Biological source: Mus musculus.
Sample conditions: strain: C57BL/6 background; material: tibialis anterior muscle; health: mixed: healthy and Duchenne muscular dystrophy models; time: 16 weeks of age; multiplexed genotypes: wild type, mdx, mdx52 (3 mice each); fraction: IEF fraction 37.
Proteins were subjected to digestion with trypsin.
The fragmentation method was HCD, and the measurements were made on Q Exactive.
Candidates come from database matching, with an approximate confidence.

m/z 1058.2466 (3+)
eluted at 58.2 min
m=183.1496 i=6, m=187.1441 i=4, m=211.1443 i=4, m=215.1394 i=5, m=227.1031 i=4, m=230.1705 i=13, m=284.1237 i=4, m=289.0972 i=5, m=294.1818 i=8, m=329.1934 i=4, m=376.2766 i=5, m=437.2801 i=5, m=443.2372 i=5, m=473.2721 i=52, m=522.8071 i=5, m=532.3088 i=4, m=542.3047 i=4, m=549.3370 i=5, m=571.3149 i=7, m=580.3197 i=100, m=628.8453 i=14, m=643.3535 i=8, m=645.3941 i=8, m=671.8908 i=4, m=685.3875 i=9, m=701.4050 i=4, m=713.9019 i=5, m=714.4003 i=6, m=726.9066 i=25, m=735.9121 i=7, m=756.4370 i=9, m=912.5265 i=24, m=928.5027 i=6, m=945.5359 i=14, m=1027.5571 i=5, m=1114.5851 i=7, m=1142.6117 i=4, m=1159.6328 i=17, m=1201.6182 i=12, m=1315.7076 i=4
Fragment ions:
329.19: y3 +GPR
443.24: y4 +N
542.30: y5 +V
643.35: y6 +T
756.44: y7 +L
912.53: y9 +GV
1027.56: y10 +D
1114.59: y11 +S
1201.62: y12 +S
549.34: b2 +[+229.1629]-YR
945.54: b6
473.27: b6++
522.81: b7++ +V
1159.63: b8 +D
580.32: b8++
628.85: b9++ +P
685.39: b10++ +L
735.91: b11++ +T
532.31: b2-NH3
645.39: b3-NH3
928.50: b6-NH3
1142.61: b8-NH3
571.31: b8-H2O++
726.91: b11-H2O++
183.15: internal IP-CO
187.14: internal LT-CO
211.14: internal IP
215.14: internal LT
284.12: internal PAD
230.17: cleaved tag
Peptide call: [+229.1629]-YRIPADVDPLTITSSLSSDGVLTVNGPR
Estimated confidence: very high
Elemental formula: C136[13C]4H231N36[15N]O46
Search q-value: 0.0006
From protein: Alpha-crystallin B chain (Cryab, P23927)
Residues: 122-149
Neutral mass: 3171.718 Da
Order not shown by the fragments: Y1-R2, I3-D6, I12-L16, G20-V21, G26-R28